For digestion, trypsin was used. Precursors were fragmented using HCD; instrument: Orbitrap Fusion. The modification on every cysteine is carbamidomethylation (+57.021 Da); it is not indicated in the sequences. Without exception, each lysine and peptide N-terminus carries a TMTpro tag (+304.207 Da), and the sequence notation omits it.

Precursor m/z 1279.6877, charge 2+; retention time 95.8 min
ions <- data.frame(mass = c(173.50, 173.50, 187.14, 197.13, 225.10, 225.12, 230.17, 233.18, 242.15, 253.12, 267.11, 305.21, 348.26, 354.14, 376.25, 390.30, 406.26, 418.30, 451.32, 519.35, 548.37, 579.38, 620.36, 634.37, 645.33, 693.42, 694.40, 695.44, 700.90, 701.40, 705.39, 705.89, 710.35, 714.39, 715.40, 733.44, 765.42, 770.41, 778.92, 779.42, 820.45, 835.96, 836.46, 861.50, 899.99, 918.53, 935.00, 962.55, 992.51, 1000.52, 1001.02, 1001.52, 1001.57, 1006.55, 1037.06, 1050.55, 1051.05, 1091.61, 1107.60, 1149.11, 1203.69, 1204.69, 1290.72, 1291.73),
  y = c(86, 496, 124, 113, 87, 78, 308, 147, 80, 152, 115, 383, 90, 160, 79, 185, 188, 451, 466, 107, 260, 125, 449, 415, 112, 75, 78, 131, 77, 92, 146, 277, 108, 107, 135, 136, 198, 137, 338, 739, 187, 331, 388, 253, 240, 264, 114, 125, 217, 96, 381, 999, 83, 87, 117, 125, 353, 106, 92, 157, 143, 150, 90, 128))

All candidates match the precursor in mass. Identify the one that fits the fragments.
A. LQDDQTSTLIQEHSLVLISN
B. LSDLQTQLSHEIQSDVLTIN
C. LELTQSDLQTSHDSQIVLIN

(B)
Matching the b and y ions to the spectrum gives 1 for A, 10 for B and 4 for C.

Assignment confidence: confident, 99%
Peak labels: whole tag 305.21, int(SHE) 354.14, a1 390.30, b1 418.30, b3 620.36, b10-H2O^2 705.39, b10^2 714.39, b4 733.44, b11^2 778.92, b5 861.50, b6 962.55, b15^2 1000.52, b8 1203.69, b8 M+1 1204.69, b9 1290.72, b9 M+1 1291.73
Probable second peptide in the scan: TIDWVSFVEIM(+15.99)PQNQK, 2+, precursor 1280.19. Ions: y1 451.32, b2 519.35, y2 579.38, b3 634.37, y3 693.42, b4 820.45, y5 918.53, b6 1006.55